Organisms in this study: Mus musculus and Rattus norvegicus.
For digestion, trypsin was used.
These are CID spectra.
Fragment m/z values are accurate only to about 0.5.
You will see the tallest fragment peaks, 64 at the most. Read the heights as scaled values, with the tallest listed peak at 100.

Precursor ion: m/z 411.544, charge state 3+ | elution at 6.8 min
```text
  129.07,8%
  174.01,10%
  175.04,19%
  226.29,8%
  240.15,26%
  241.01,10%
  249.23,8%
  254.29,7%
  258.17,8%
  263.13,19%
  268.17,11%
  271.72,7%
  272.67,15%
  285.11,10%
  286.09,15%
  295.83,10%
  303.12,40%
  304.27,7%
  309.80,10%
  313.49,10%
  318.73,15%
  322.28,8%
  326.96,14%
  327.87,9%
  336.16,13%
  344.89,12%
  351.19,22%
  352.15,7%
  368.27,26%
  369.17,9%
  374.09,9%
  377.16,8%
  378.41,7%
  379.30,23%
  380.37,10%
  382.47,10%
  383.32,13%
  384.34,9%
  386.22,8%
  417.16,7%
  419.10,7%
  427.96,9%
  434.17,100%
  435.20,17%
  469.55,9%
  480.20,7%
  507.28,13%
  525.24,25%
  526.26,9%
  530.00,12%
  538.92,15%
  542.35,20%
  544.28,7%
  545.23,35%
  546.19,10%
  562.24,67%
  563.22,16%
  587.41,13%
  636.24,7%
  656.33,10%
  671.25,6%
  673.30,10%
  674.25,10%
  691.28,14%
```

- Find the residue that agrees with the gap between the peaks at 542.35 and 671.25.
  Gap: 128.90 | Match: glutamate (E) | Residue mass: 129.04

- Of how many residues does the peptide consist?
  Residue count: 9.

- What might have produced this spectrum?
  RKEQEQMQR
P(correct): 99%

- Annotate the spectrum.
  129.07 -> a1, 175.04 -> y1, 268.17 -> b2-NH3, 271.72 -> b4^2, 285.11 -> b2 or y2-H2O, 286.09 -> y2-NH3, 303.12 -> y2, 336.16 -> b5^2, 386.22 -> a3, 417.16 -> y3-NH3, 434.17 -> y3, 435.20 -> y3 13C, 530.00 -> b8^2 or y8-H2O^2, 538.92 -> y8^2, 542.35 -> b4, 545.23 -> y4-NH3, 546.19 -> y4-NH3 13C, 562.24 -> y4, 563.22 -> y4 13C, 671.25 -> b5, 691.28 -> y5

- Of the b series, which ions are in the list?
  b4 and b5.